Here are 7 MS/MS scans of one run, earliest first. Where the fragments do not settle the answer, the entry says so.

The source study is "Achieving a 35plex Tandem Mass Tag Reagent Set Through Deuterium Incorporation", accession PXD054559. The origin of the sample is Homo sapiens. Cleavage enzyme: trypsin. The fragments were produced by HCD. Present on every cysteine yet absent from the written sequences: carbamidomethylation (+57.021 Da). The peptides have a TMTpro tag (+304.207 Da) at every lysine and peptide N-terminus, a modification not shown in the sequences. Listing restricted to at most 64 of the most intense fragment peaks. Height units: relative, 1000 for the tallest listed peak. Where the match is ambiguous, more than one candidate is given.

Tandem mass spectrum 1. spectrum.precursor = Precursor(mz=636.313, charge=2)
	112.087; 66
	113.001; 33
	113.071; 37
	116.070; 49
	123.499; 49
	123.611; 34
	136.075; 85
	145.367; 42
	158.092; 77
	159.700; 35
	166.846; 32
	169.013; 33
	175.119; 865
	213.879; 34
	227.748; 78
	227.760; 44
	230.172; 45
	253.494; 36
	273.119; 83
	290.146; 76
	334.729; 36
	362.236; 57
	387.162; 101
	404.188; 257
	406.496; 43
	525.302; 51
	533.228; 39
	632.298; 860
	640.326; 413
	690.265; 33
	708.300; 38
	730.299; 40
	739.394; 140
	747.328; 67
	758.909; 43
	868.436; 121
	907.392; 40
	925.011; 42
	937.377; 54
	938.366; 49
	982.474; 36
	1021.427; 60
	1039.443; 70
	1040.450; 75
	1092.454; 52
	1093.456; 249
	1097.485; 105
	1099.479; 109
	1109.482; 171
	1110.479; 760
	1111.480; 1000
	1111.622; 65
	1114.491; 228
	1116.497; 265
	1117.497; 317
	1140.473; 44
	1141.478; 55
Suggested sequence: GYDVENDR (firm, 99%)
Mods: only the fixed ones
Elemental formula: C47[13C]7H83N13[15N]2O20
Backbone bonds with an ion: 7 of 7
Protein: Alpha-actinin-4 (ACTN4, O43707)
Species: Homo sapiens
Residues the ladder does not order: none
Peak assignments: 112.087 imm R-NH3, 136.075 imm Y, 158.092 y1-NH3, 175.119 y1, 273.119 y2-NH3, 290.146 y2, 362.236 b1, 387.162 y3-NH3, 404.188 y3, 525.302 b2, 533.228 y4, 632.298 y5, 640.326 b3, 730.299 y6-NH3, 739.394 b4, 747.328 y6, 868.436 b5, 982.474 b6

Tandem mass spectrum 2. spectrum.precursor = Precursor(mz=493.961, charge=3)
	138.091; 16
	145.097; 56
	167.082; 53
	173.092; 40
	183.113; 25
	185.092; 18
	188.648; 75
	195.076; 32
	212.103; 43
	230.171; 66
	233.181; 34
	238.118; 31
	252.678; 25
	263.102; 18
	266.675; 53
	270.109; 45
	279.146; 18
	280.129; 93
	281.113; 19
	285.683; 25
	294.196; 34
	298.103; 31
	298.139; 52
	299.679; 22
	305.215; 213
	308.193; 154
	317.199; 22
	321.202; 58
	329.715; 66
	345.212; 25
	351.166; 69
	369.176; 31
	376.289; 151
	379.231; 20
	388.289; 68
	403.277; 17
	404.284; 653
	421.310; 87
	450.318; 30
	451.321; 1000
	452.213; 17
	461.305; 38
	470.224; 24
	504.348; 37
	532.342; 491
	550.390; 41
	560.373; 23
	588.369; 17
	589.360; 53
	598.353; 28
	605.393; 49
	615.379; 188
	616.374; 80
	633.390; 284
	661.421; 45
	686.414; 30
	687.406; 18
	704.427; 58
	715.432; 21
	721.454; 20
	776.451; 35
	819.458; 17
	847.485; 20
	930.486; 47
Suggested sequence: VQTAN(-17.03)EVK (fair, 75%)
Peak assignments: 145.097 int TA-CO, 173.092 int TA, 270.109 int TAN(-17.03), 298.103 int AN(-17.03)E, 305.215 whole tag, 376.289 a1, 404.284 b1, 451.321 y1, 504.348 a2, 532.342 b2, 550.390 y2, 605.393 a3, 615.379 b3-H2O, 633.390 b3, 661.421 y3-H2O, 686.414 b4-H2O, 687.406 b4-NH3, 704.427 b4, 776.451 y4, 847.485 y5, 930.486 b6

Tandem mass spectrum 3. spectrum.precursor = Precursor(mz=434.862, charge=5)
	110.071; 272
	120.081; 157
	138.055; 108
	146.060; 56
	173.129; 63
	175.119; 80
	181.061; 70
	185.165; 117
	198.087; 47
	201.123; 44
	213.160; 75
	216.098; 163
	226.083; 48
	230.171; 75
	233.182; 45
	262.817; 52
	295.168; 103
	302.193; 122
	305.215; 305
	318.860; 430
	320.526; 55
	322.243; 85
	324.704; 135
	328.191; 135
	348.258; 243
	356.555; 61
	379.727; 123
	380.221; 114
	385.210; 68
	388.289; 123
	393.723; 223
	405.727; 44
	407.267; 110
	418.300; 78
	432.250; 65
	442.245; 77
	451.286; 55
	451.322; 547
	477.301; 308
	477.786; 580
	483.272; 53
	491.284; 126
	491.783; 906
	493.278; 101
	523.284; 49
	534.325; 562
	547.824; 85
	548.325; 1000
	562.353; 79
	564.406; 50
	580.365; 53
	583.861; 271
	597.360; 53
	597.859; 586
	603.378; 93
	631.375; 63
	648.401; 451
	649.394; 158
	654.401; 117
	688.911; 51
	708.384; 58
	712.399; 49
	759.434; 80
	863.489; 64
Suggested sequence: MGHRPVLVLSQNT(-18.01)K (good, 85%)
Mods: dehydration on T13
Elemental formula: C84[13C]14H166N24[15N]4O24S
Backbone bonds with an ion: 9 of 13
Protein: T-complex protein 1 subunit gamma (CCT3, P49368)
Species: Homo sapiens
Residues the ladder does not order: M1-G2, H3-R4, S10-Q11, N12-T13
Peak assignments: 110.071 imm H, 173.129 int LS-CO, 185.165 int VL-CO, 198.087 int NT(-18.01), 201.123 int LS, 213.160 int VL, 216.098 int SQ, 262.817 b4+++, 295.168 b5+++, 305.215 whole tag, 324.704 y3++, 328.191 b6+++, 379.727 y4-H2O++, 380.221 y4-NH3++, 385.210 b4-NH3++, 393.723 b4++, 432.250 y5++, 442.245 b5++, 451.322 y1, 483.272 b6-NH3++, 491.783 b6++, 493.278 b2, 548.325 b7++, 597.859 b8++, 631.375 y3-NH3, 648.401 y3, 654.401 b9++, 688.911 b10-H2O++, 759.434 y4-NH3, 863.489 y5

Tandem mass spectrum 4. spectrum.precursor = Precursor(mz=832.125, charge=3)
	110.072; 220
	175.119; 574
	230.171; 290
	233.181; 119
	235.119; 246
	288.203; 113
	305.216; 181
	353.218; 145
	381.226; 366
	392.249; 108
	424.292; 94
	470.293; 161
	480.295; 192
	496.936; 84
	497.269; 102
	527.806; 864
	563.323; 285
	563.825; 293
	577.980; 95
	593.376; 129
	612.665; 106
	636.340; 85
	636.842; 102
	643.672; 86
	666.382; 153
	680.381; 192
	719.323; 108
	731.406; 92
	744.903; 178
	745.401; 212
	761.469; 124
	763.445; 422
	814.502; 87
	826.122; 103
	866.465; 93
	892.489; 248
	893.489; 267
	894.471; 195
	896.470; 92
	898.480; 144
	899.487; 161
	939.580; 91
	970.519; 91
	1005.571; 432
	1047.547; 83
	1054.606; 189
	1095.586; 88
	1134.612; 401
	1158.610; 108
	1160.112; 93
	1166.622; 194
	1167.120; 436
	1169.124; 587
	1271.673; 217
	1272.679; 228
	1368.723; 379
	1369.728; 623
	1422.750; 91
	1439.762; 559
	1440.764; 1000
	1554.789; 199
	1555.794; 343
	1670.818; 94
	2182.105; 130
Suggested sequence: SKDDAPHELESQFILR via the M+1 peak (firm, 99%)
Mods: only the fixed ones
Elemental formula: C98[13C]14H179N25[15N]4O34
Backbone bonds with an ion: 11 of 15
Protein: Transcription initiation factor TFIID subunit 7 (TAF7, Q15545)
Species: Homo sapiens
Residues the ladder does not order: K2-D3, S11-I14
Peak assignments: 110.072 imm H, 175.119 y1, 235.119 int PH, 288.203 y2, 305.216 whole tag, 392.249 b1, 470.293 b3++, 527.806 b4++, 563.323 b5++, 563.825 b5++ isotope, 636.340 y10++, 636.842 y10++ isotope, 680.381 b7++, 744.903 b8++, 745.401 b8++ isotope, 763.445 y6, 826.122 precursor-NH3+++, 892.489 y7, 893.489 y7 isotope, 939.580 b3, 1005.571 y8, 1054.606 b4, 1134.612 y9, 1271.673 y10, 1272.679 y10 isotope, 1368.723 y11, 1369.728 y11 isotope, 1422.750 y12-NH3, 1439.762 y12, 1440.764 y12 isotope, 1554.789 y13, 1555.794 y13 isotope

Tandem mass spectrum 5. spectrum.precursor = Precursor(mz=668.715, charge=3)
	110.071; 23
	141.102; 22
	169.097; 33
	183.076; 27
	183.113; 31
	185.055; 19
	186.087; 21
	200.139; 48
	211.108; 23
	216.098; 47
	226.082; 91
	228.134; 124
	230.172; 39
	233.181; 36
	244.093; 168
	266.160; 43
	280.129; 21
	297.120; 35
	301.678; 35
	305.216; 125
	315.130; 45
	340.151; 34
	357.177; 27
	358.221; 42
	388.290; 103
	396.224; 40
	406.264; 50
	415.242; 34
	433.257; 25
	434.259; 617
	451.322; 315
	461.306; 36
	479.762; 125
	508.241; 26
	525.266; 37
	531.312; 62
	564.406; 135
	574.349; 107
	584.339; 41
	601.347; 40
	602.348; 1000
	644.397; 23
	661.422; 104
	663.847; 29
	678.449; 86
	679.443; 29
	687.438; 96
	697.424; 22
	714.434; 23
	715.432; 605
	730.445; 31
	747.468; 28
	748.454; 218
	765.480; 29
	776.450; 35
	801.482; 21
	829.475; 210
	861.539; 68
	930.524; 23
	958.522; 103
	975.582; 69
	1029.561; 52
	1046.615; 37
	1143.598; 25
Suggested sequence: EPALNEANLSN(-17.03)LK (fair, 65%)
Peak assignments: 141.102 int PA-CO, 169.097 int PA, 183.113 int N(-17.03)L-CO, 185.055 int SN(-17.03), 186.087 int AN, 200.139 int LN-CO, 211.108 int N(-17.03)L, 216.098 int NE-CO, 226.082 int NE-H2O, 228.134 int LN, 244.093 int NE, 297.120 int NEA-H2O, 305.216 whole tag, 315.130 int NEA, 357.177 int LNE, 396.224 int PALN, 406.264 a1, 434.259 b1, 451.322 y1, 525.266 int PALNE, 531.312 b2, 564.406 y2, 574.349 a3, 584.339 b3-H2O, 602.348 b3, 644.397 y3-NH3, 661.422 y3, 687.438 a4, 697.424 b4-H2O, 715.432 b4, 730.445 y4-H2O, 748.454 y4, 801.482 a5, 829.475 b5, 861.539 y5, 930.524 a6, 958.522 b6, 975.582 y6, 1029.561 b7, 1046.615 y7, 1143.598 b8

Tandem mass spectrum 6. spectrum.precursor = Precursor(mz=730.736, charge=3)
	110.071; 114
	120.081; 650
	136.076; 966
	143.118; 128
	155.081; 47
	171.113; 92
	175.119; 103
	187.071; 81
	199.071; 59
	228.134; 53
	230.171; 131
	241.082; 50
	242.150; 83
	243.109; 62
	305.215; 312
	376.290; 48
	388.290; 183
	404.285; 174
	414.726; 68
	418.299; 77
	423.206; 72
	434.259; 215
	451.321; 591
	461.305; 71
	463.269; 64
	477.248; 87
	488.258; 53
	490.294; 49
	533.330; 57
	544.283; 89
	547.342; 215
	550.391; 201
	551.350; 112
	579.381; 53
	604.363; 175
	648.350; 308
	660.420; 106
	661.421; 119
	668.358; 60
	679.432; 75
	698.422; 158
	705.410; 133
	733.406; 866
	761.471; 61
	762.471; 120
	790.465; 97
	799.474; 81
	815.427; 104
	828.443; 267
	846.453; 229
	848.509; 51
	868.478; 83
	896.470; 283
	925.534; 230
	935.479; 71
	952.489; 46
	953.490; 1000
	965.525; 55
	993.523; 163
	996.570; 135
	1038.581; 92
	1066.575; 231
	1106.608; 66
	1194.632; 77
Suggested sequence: ELGEYGLQAYT(-18.01)EVK (good, 85%)
Mods: dehydration on T11
Elemental formula: C88[13C]14H158N18[15N]4O30
Backbone bonds with an ion: 13 of 13
Protein: Aldehyde dehydrogenase, mitochondrial (ALDH2, P05091)
Species: Homo sapiens
Residues the ladder does not order: none
Peak assignments: 136.076 imm Y, 143.118 int LG-CO, 171.113 int LG, 187.071 int GE, 242.150 int LQ, 305.215 whole tag, 434.259 b1, 451.321 y1, 463.269 y5++, 547.342 b2, 550.391 y2, 604.363 b3, 661.421 y3-H2O, 679.432 y3, 705.410 a4, 733.406 b4, 762.471 y4, 868.478 a5, 896.470 b5, 925.534 y5, 935.479 b6-H2O, 953.490 b6, 996.570 y6, 1038.581 a7, 1066.575 b7, 1106.608 y7-H2O, 1194.632 b8

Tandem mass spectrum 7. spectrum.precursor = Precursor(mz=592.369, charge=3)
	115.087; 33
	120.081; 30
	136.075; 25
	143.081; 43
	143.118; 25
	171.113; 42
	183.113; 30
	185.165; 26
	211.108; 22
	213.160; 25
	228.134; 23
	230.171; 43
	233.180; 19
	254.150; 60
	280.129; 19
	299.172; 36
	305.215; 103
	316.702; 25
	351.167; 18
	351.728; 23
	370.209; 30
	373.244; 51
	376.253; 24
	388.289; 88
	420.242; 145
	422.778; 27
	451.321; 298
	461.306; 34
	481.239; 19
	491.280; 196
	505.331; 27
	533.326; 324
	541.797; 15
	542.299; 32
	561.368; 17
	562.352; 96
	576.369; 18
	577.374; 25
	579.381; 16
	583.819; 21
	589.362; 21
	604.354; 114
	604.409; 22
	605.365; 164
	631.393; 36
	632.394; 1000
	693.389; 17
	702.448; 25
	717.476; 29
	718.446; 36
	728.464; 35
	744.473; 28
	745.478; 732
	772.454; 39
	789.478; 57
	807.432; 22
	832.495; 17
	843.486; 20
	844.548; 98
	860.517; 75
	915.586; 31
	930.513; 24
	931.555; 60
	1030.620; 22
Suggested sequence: DLVIVAAN(-17.03)LQK (fair, 75%)
Peak assignments: 115.087 int AA-CO, 143.081 int AA, 143.118 int VA-CO, 171.113 int VA, 183.113 int N(-17.03)L-CO, 185.165 int LV-CO, 211.108 int N(-17.03)L, 213.160 int LV, 305.215 whole tag, 420.242 b1, 451.321 y1, 505.331 a2, 533.326 b2, 561.368 y2-H2O, 562.352 y2-NH3, 579.381 y2, 632.394 b3, 745.478 b4, 772.454 y4-NH3, 789.478 y4, 843.486 y5-NH3, 844.548 b5, 860.517 y5, 915.586 b6, 931.555 y6, 1030.620 y7